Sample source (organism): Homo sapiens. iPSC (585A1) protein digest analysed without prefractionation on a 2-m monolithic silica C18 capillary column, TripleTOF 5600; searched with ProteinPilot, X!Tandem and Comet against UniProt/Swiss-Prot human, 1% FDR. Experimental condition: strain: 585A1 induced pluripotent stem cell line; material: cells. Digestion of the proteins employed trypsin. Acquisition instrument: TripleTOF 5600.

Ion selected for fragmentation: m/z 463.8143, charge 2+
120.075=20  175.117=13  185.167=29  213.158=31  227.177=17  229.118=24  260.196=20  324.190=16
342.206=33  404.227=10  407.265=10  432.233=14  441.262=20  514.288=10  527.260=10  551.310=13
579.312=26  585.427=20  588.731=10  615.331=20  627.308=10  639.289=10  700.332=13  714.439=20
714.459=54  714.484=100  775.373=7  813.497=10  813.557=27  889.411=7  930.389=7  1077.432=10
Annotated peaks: 260.20 (y2 +IK), 585.43 (y5 +VLL), 714.48 (y6 +E), 813.56 (y7 +V), 213.16 (b2 +IV), 342.21 (b3 +E), 441.26 (b4 +V), 324.19 (b3-18), 185.17 (a2), 227.18 (internal LL), 229.12 (internal VE)
Top hit: IVEVLLIK
Match confidence: highly likely
Also possible: none found
Calculated mass: 925.6212 Da; Precursor error: -7.7 ppm; Explained intensity: 53%; Bond coverage: 5 of 7; From protein: RNA binding motif protein, X-linked-like-1 (RBMXL1, Q96E39); Species: Homo sapiens